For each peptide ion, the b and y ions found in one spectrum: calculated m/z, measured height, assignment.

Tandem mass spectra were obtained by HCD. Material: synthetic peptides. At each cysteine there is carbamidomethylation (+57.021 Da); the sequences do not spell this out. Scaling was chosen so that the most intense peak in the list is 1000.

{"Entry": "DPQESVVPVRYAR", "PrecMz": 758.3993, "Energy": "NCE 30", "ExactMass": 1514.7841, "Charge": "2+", "ions": [[761.442, 20, "y_6"], [700.886, 1000, "y_12^2"], [652.359, 20, "y_11^2"], [523.809, 30, "y_9^2"], [175.119, 20, "y_1"]]}

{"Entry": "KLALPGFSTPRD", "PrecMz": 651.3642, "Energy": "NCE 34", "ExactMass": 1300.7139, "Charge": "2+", "ions": [[1173.626, 80, "y_11"], [1060.542, 220, "y_10"], [989.505, 90, "y_9"], [876.421, 1000, "y_8"], [779.368, 80, "y_7"], [722.347, 20, "y_6"], [575.278, 30, "y_5"], [495.256, 10, "y_9^2"], [488.246, 10, "y_4"], [438.714, 80, "y_8^2"], [426.307, 160, "b_4"], [387.199, 50, "y_3"], [313.223, 70, "b_3"], [242.186, 50, "b_2"]]}

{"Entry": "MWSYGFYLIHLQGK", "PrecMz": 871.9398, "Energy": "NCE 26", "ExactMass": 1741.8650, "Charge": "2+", "ions": [[1539.745, 90, "b_12"], [1425.753, 930, "y_12"], [1338.720, 490, "y_11"], [1298.603, 110, "b_10"], [1175.657, 990, "y_10"], [971.567, 730, "y_8"], [806.420, 390, "y_13^2"], [772.312, 90, "b_6"], [713.380, 710, "y_12^2"], [669.864, 240, "y_11^2"], [582.336, 840, "y_5"], [445.277, 270, "y_4"], [405.159, 450, "b_3"], [332.193, 230, "y_3"], [318.127, 1000, "b_2"], [204.134, 370, "y_2"], [147.113, 80, "y_1"]]}

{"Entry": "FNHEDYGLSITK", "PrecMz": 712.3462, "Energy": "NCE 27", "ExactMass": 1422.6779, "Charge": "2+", "ions": [[1176.532, 50, "b_10"], [1162.574, 130, "y_10"], [1063.448, 140, "b_9"], [1025.515, 220, "y_9"], [976.416, 100, "b_8"], [896.472, 190, "y_8"], [863.332, 80, "b_7"], [806.310, 90, "b_6"], [781.445, 130, "y_7"], [643.247, 100, "b_5"], [639.293, 170, "b_11^2"], [638.812, 180, "y_11^2"], [618.382, 110, "y_6"], [581.791, 1000, "y_10^2"], [532.228, 40, "b_9^2"], [528.220, 150, "b_4"], [448.277, 190, "y_4"], [399.178, 240, "b_3"], [361.245, 80, "y_3"], [262.119, 80, "b_2"], [248.160, 530, "y_2"], [147.113, 220, "y_1"]]}

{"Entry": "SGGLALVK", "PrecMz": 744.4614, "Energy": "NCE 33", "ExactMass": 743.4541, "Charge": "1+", "ions": [[600.408, 40, "y_6"], [598.356, 160, "b_7"], [543.386, 40, "y_5"], [499.287, 600, "b_6"], [430.302, 220, "y_4"], [386.203, 1000, "b_5"], [359.265, 290, "y_3"], [315.166, 290, "b_4"], [246.181, 270, "y_2"], [202.082, 100, "b_3"], [147.113, 230, "y_1"], [145.061, 10, "b_2"]]}

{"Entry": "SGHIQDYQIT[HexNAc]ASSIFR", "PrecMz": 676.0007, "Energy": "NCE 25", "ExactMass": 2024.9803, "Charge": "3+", "ions": [[1042.495, 450, "b_9"], [984.500, 70, "y_7"], [929.411, 970, "b_8"], [801.353, 480, "b_7"], [680.373, 880, "y_6"], [638.289, 520, "b_6"], [609.336, 880, "y_5"], [523.262, 530, "b_5"], [522.303, 290, "y_4"], [521.751, 200, "b_9^2"], [465.209, 340, "b_8^2"], [435.271, 70, "y_3"], [395.204, 940, "b_4"], [322.187, 220, "y_2"], [282.120, 1000, "b_3"], [175.119, 80, "y_1"]]}